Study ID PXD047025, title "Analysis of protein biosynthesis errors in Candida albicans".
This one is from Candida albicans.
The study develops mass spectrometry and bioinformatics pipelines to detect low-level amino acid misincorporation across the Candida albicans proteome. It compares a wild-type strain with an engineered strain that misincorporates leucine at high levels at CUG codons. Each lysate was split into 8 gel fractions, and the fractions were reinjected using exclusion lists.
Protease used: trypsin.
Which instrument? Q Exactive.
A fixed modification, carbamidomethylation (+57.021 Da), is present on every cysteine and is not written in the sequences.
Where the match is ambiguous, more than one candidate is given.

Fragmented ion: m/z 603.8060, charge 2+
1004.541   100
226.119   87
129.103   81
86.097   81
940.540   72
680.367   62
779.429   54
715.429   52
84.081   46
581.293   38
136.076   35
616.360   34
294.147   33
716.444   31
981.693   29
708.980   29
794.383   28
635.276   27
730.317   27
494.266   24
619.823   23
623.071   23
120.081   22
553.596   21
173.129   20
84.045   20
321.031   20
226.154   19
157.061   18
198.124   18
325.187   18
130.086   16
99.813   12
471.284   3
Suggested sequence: SDPQVVTSVM[Oxidation]K (very strong, 99%)
Precursor error: +1.0 ppm
Bonds covered: 5 of 10
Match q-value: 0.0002
Source protein: Mitochondrial 54S ribosomal protein YmL11 (CAALFM_C404820CA, Q5A693)
Location: 159-169
Precursor neutral mass: 1205.597 Da
Stretches of unproven order: S1-D2, P3-Q4, T7-V9, M10-K11
Peak assignments:
mz,ion
294.15,y2
581.29,y5
680.37,y6
779.43,y7
1004.54,y9
129.10,y1-H2O
130.09,y1-NH3
616.36,y6-CH4SO
715.43,y7-CH4SO
940.54,y9-CH4SO
494.27,y9-NH3^2
325.19,internal-PQV
84.05,imm(Q-NH3)
84.08,imm(K-NH3)